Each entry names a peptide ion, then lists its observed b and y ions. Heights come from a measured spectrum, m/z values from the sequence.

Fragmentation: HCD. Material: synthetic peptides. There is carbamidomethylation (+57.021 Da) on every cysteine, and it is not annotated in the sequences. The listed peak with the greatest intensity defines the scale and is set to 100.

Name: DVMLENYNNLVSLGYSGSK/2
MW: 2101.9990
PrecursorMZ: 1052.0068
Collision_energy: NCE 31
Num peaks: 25
147.113 5 y1
215.103 52 b2
234.145 7 y2
291.166 17 y3
346.143 68 b3
378.198 36 y4
459.227 18 b4
541.262 15 y5
588.270 10 b5
598.283 76 y6
702.313 4 b6
711.367 23 y7
798.399 100 y8
865.376 11 b7
897.468 35 y9
979.419 2 b8
1010.552 13 y10
1093.462 2 b9
1124.595 12 y11
1206.546 6 b10
1238.638 22 y12
1401.701 9 y13
1515.744 10 y14
1644.786 6 y15
1757.870 1 y16

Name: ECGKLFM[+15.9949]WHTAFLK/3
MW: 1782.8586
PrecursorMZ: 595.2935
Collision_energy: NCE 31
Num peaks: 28
147.113 100 y1
260.197 33 y2
290.081 28 b2
347.102 3 b3
358.708 25 y6++
407.265 15 y3
451.748 10 y7++
475.197 3 b4
478.302 22 y4
525.266 22 y8++
579.350 71 y5
588.281 6 b5
598.800 28 y9++
603.265 5 b9++
653.789 8 b10++
655.342 32 y10++
716.409 67 y6
719.389 9 y11++
735.349 4 b6
747.900 54 y12++
762.842 20 b12++
819.384 11 b13++
827.915 10 y13++
882.385 3 b7
902.488 24 y7
1049.524 5 y8
1196.592 4 y9
1309.676 3 y10

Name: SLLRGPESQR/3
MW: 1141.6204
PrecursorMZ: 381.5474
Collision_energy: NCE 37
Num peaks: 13
175.119 45 y1
201.123 10 b2
303.178 5 y2
308.656 3 y5++
390.210 31 y3
415.217 17 y7++
470.309 2 b4
471.759 100 y8++
519.252 8 y4
527.330 4 b5
528.301 12 y9++
616.305 13 y5
673.326 53 y6

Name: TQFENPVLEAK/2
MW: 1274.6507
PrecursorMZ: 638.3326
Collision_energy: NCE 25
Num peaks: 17
147.113 2 y1
218.150 9 y2
230.114 74 b2
347.193 7 y3
377.182 10 b3
460.277 7 y4
506.225 5 b4
523.779 3 y9++
587.809 3 y10++
620.267 3 b5
656.398 23 y6
770.441 19 y7
816.389 1 b7
899.483 24 y8
929.473 2 b8
1046.552 100 y9
1058.515 2 b9

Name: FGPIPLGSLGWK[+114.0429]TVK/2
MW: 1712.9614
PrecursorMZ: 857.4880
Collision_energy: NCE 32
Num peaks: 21
147.113 3 y1
205.097 2 b2
302.150 27 b3
347.229 4 y3
415.234 7 b4
473.279 4 y7++
512.287 2 b5
545.306 1 y9++
589.367 11 y4
625.371 2 b6
650.375 25 y11++
682.392 1 b7
775.446 4 y5
832.468 15 y6
945.552 6 y7
1032.584 6 y8
1089.605 27 y9
1125.609 1 b11
1202.689 8 y10
1299.742 100 y11
1412.826 3 y12

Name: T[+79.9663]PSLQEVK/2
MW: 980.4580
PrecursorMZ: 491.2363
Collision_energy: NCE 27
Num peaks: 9
147.113 57 y1
246.181 100 y2
279.074 10 b2
375.224 20 y3
400.729 80 y7++
503.282 48 y4
616.366 42 y5
703.398 78 y6
800.451 92 y7

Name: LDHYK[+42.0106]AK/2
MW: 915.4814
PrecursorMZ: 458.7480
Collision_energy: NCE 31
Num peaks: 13
147.113 16 y1
218.150 11 y2
229.118 5 b2
344.692 100 y5++
366.177 15 b3
388.255 24 y3
402.206 40 y6++
529.241 4 b4
551.319 49 y4
688.378 23 y5
699.346 6 b5
770.383 5 b6
803.405 18 y6

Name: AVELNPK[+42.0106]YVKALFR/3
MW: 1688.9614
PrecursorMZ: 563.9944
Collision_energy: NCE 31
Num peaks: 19
171.113 21 b2
175.119 3 y1
300.155 7 b3
322.187 2 y2
435.271 3 y3
448.771 1 y7++
506.309 7 y4
533.824 5 y8++
582.350 100 y9++
634.404 7 y5
639.372 36 y10++
695.914 16 y11++
733.472 8 y6
760.435 39 y12++
809.969 1 y13++
896.535 15 y7
1066.641 3 y8
1163.693 20 y9
1277.736 2 y10

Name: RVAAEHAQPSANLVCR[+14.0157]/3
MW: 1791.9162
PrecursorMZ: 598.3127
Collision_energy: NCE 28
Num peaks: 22
189.135 2 y1
332.680 46 b6++
349.165 3 y2
368.198 35 b7++
432.228 91 b8++
448.234 6 y3
465.745 31 y8++
524.270 4 b10++
527.294 15 b5
561.318 4 y4
616.810 4 b12++
633.822 1 y11++
664.353 12 b6
673.352 3 b13++
675.361 8 y5
735.390 20 b7
746.398 8 y6
833.430 11 y7
863.448 22 b8
930.483 100 y8
1058.541 8 y9
1129.578 4 y10

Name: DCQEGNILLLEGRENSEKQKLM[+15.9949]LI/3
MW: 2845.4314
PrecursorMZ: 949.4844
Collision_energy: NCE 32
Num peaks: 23
132.102 3 y1
245.186 10 y2
276.065 100 b2
392.221 10 y3
404.123 42 b3
505.305 7 y4
533.166 24 b4
590.188 8 b5
633.400 19 y5
704.230 7 b6
761.459 6 y6
781.422 19 y13++
817.315 20 b7
845.943 28 y14++
889.554 6 y7
902.485 31 y15++
959.027 38 y16++
1015.569 43 y17++
1072.111 19 y18++
1129.133 6 y19++
1157.644 41 y20++
1222.165 18 y21++
1286.194 11 y22++

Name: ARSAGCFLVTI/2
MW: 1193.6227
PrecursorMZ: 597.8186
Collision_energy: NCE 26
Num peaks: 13
132.102 8 y1
233.150 73 y2
332.218 5 y3
375.671 13 b7++
432.213 41 b8++
481.747 17 b9++
532.271 29 b10++
603.267 6 b6
750.335 30 b7
863.419 67 b8
880.460 5 y8
962.488 100 b9
1063.535 12 b10

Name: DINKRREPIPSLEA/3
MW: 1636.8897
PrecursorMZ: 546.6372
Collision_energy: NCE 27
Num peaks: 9
219.098 4 y2
456.754 1 b7++
516.266 1 y5
561.823 9 b9++
610.349 2 b10++
653.865 39 b11++
705.397 1 y12++
710.407 100 b12++
774.928 81 b13++

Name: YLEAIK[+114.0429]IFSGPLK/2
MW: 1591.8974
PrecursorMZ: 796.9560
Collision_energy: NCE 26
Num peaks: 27
147.113 11 y1
277.155 52 b2
357.250 10 y3
406.197 39 b3
414.271 31 y4
477.234 60 b4
501.303 33 y5
502.300 9 y8++
558.842 10 y9++
590.318 33 b5
594.361 18 y10++
648.372 52 y6
658.882 72 y11++
715.424 20 y12++
723.903 2 b12++
761.456 57 y7
832.456 24 b6
945.540 21 b7
1003.594 100 y8
1092.609 13 b8
1116.678 43 y9
1179.641 13 b9
1187.715 52 y10
1236.662 5 b10
1316.757 36 y11
1429.841 1 y12
1446.799 7 b12

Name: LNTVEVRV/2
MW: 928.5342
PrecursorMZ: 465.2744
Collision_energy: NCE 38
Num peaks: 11
118.086 16 y1
228.134 33 b2
274.187 33 y2
301.187 3 y5++
329.182 6 b3
373.256 65 y3
502.298 100 y4
601.367 39 y5
702.414 69 y6
812.462 3 b7
816.457 42 y7